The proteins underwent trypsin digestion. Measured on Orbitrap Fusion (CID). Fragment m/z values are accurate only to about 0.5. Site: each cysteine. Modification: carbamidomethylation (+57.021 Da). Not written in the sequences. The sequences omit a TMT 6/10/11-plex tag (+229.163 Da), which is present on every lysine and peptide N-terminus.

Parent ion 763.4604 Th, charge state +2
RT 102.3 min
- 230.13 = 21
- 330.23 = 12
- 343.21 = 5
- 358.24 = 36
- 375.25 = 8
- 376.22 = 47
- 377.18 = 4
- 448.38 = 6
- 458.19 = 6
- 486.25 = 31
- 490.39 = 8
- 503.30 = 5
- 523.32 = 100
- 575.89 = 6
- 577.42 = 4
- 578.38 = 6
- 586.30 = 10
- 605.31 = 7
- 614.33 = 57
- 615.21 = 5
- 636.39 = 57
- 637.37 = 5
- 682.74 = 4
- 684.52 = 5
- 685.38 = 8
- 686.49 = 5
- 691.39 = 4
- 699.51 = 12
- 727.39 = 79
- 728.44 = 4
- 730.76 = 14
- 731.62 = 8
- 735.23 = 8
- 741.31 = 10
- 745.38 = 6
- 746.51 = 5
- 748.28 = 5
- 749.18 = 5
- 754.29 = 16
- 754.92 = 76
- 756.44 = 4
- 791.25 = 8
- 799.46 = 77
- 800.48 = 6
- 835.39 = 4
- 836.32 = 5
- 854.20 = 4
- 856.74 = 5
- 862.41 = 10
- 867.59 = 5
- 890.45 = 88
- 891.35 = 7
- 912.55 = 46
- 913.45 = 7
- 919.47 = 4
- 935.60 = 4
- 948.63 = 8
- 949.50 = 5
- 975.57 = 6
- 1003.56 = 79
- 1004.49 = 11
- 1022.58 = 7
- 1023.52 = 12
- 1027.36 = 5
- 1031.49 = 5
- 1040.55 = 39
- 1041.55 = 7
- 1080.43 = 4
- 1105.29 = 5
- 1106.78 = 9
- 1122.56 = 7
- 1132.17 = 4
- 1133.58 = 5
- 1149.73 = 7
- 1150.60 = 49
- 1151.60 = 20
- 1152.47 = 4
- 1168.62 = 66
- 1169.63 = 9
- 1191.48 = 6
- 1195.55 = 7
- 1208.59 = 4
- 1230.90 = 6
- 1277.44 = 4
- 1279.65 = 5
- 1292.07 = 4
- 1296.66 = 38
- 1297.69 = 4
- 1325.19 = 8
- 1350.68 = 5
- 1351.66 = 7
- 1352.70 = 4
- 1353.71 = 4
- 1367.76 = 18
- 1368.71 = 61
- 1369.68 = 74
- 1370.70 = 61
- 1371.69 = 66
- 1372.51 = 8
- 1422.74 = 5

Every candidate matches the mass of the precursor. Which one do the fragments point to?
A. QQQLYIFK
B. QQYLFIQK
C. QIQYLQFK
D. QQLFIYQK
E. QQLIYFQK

Candidate A. Matched b and y ions: 14 for A, 7 for B, 6 for C, 8 for D and 7 for E.

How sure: 99%
Interpreted peaks: 523.32 is y2; 890.45 is b5; 1003.56 is b6; 727.39 is b4; 799.46 is y4; 1168.62 is y7; 614.33 is b3; 636.39 is y3; 1150.60 is b7; 376.22 is y1; 912.55 is y5; 1040.55 is y6; 358.24 is b1; 486.25 is b2; 754.29 is precursor-H2O++; 330.23 is a1; 1023.52 is y6-NH3; 1004.49 is b6 isotope; 862.41 is a5; 586.30 is a3; 1169.63 is y7 isotope; 1041.55 is y6 isotope; 891.35 is b5 isotope; 913.45 is y5 isotope; 1022.58 is y6-H2O; 458.19 is a2; 800.48 is y4 isotope; 975.57 is a6; 637.37 is y3 isotope; 1133.58 is b7-NH3; 615.21 is b3 isotope; 728.44 is b4 isotope; 377.18 is y1 isotope